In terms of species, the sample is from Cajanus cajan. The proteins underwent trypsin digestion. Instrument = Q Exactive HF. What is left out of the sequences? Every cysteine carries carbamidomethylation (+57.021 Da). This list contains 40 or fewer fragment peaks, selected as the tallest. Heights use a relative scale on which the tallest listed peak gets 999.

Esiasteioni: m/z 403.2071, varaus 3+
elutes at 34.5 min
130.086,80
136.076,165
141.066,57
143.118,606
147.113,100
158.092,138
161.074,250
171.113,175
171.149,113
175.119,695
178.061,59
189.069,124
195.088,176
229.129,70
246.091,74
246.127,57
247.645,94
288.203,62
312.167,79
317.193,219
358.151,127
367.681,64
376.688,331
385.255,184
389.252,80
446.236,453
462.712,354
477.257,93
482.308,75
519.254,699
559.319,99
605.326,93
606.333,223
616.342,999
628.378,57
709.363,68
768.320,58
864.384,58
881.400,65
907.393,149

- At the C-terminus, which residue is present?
  R (arginine).

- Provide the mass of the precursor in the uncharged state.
  Neutral mass: 1206.599 Da; formula: (m/z − 1.00728) × 3.

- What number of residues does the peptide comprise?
  Residue count: 10.

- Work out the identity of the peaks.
  immonium Y at 136.076 | a2 at 143.118 | y1-17 at 158.092 | b2 at 171.113 | y1 at 175.119 | y3(2+) at 247.645 | y4(2+) at 312.167 | y5-18(2+) at 367.681 | y5(2+) at 376.688 | y7(2+) at 462.712 | y3-17 at 477.257 | y8(2+) at 519.254 | y7-17 at 907.393

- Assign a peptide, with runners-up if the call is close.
  AVLGDEEYRR
Match probability: 99%

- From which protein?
  Uncharacterized hydrolase YOR131C family (KK1_023164, A0A151T186), residues 56 to 65.

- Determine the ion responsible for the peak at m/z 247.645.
  The peak at m/z 247.645 comes from y3(2+), that is, the last 3 residues (YRR), charge 2+.

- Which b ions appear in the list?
  b2.